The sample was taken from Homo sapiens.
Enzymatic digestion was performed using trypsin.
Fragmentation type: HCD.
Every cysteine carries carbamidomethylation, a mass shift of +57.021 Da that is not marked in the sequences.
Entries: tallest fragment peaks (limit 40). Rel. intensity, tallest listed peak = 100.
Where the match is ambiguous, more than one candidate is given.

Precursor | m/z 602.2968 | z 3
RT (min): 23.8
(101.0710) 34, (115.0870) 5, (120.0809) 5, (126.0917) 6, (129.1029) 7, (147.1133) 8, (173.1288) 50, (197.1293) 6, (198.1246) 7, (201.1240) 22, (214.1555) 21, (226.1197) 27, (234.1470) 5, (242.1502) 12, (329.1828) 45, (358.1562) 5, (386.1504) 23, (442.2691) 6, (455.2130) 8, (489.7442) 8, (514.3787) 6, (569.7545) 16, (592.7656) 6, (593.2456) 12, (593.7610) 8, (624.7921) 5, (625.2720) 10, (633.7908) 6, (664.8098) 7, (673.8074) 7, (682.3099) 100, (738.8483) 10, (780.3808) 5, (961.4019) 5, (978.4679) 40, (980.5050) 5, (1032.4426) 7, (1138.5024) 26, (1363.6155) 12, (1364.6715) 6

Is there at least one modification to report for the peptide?
The answer is no.

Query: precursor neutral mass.
The calculation (m/z − 1.00728) × 3 returns 1803.869 Da.

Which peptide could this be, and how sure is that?
SLQIPQCPTTCEKSR
Certainty: almost certain

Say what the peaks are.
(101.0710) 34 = Imm-Q, (115.0870) 5 = unknown, (120.0809) 5 = unknown, (126.0917) 6 = unknown, (129.1029) 7 = unknown, (147.1133) 8 = unknown, (173.1288) 50 = a2, (197.1293) 6 = unknown, (198.1246) 7 = internal PQ-CO, (201.1240) 22 = b2, (214.1555) 21 = internal LQ-CO, (226.1197) 27 = internal PQ, (234.1470) 5 = unknown, (242.1502) 12 = internal LQ, (329.1828) 45 = b3, (358.1562) 5 = unknown, (386.1504) 23 = internal PQC, (442.2691) 6 = b4, (455.2130) 8 = unknown, (489.7442) 8 = y8 2+, (514.3787) 6 = unknown, (569.7545) 16 = y9 2+, (592.7656) 6 = unknown, (593.2456) 12 = unknown, (593.7610) 8 = unknown, (624.7921) 5 = unknown, (625.2720) 10 = y10-NH3 2+, (633.7908) 6 = y10 2+, (664.8098) 7 = unknown, (673.8074) 7 = unknown, (682.3099) 100 = y11 2+, (738.8483) 10 = y12 2+, (780.3808) 5 = y6, (961.4019) 5 = unknown, (978.4679) 40 = y8, (980.5050) 5 = unknown, (1032.4426) 7 = unknown, (1138.5024) 26 = y9, (1363.6155) 12 = y11, (1364.6715) 6 = unknown